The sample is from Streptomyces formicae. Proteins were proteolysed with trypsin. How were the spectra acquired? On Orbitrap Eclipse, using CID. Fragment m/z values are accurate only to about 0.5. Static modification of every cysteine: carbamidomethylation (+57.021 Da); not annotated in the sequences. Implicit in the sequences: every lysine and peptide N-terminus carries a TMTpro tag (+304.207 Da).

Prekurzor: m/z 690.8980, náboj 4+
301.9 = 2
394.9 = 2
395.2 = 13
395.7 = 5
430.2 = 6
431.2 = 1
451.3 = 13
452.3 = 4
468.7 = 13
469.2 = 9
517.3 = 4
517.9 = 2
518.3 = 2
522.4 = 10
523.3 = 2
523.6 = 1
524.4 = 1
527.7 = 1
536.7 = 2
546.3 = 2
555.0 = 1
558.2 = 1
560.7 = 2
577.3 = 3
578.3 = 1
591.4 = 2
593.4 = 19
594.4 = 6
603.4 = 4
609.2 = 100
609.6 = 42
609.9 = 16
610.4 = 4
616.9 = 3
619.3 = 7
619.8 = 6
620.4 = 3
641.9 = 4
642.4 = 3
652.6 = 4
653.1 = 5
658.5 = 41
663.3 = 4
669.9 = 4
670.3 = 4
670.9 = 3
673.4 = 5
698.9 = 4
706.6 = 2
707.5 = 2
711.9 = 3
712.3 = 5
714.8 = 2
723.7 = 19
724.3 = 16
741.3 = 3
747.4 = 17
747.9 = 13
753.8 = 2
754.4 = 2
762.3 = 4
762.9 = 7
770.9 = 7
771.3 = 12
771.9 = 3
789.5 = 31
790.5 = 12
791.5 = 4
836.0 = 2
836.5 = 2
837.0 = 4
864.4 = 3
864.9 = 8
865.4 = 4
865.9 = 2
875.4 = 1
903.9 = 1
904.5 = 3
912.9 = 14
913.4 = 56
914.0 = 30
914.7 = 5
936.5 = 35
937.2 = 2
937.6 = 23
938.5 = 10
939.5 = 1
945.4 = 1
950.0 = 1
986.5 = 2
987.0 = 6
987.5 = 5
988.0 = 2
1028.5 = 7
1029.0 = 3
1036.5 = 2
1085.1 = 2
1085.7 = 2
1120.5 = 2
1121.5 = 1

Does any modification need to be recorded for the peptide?
No reportable modification.

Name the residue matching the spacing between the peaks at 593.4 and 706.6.
A residue mass of 113.1, that of leucine or isoleucine (L/I), matches the observed gap of 113.2.

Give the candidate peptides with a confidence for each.
LNSAVFPGFQGGPLEHVIAAK
How sure: confident

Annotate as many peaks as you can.
ion	m/z
b5^2	395.2
y1	451.3
y1 isotope	452.3
b6^2	468.7
y2	522.4
y2 isotope	523.3
y3	593.4
y3 isotope	594.4
y15^3	609.2
b3	619.3
y16^3	658.5
y10^2	669.9
b4-NH3	673.4
y4	706.6
b11^2	711.9
y15^2	913.4
b6	936.5

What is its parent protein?
Serine hydroxymethyltransferase (glyA, A0A291QG22), residues 250 to 270.